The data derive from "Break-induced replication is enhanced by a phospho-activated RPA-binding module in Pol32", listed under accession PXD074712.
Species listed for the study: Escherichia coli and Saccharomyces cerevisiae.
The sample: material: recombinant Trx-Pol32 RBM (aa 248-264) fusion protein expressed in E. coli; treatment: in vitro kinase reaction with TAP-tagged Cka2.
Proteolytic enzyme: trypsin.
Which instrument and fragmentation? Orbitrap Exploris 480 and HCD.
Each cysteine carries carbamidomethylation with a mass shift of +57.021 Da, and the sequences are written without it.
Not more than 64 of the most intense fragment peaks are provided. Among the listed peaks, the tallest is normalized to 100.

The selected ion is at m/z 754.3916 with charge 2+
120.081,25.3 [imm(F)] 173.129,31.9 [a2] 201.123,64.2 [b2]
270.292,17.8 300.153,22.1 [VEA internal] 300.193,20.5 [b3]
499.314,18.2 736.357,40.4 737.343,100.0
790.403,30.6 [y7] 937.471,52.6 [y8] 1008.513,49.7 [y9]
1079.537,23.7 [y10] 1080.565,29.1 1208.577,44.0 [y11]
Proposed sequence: SLVEAAFSQLSAER (confidence 0.90)
Modifications: none
Chemical formula: C65H106N18O23
Matched intensity: 64%
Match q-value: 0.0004
From protein: HTH-type transcriptional repressor FabR (fabR, Q7A964)
Protein's organism: Escherichia coli